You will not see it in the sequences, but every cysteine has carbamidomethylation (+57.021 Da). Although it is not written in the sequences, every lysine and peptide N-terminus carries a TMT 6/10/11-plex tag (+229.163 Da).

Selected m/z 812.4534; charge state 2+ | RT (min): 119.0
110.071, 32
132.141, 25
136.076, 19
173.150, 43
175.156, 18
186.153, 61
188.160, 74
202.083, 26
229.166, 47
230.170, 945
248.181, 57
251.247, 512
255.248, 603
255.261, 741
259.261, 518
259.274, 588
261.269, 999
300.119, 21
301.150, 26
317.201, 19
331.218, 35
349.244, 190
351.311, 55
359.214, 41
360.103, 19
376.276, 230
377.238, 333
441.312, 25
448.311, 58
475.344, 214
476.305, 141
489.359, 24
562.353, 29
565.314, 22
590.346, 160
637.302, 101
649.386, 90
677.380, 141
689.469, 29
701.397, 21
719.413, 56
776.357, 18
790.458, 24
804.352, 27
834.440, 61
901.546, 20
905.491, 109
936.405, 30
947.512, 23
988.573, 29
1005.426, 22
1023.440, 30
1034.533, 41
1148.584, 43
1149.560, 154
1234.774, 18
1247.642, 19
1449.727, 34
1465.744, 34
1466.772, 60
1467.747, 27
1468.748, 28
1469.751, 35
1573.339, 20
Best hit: FVNSIDEDVK - 99%
Mods: only the fixed ones
Chemical formula: C67[13C]8H120N14[15N]2O23
Calculated monoisotopic mass: 1622.8921 Da
Matched intensity: 37%
Bond coverage: 9 of 9
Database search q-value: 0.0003
Protein match: Mesencephalic astrocyte-derived neurotrophic factor homolog (MGAL_10B080209, A0A8B6DAP3)
Position in protein: 39-48
Protein's organism: Mytilus galloprovincialis
Measured neutral mass: 1622.892 Da
Order not fixed by the main ion series: none
Peak annotations:
- 230.170: tag ion
- 301.150: internal VNS
- 349.244: a1
- 360.103: internal DED
- 376.276: y1
- 377.238: b1
- 448.311: a2
- 475.344: y2
- 476.305: b2
- 562.353: a3
- 590.346: b3
- 649.386: a4
- 677.380: b4
- 701.397: y4-H2O
- 719.413: y4
- 790.458: b5
- 834.440: y5
- 905.491: b6
- 947.512: y6
- 1034.533: b7
- 1148.584: y8
- 1149.560: b8

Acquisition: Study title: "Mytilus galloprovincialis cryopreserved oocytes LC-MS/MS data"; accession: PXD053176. The sample was prepared from Mytilus galloprovincialis. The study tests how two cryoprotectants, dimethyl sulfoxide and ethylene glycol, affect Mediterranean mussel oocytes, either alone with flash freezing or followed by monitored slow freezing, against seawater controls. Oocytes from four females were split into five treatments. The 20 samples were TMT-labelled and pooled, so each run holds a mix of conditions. Conditions of this sample: material: oocytes; multiplexed conditions: seawater control, DMSO 1.5 M, ethylene glycol 1.5 M, each cryoprotectant with flash freezing or monitored slow freezing; fraction: 3. The proteins were cleaved with trypsin. Analysis was carried out on LTQ Orbitrap Elite.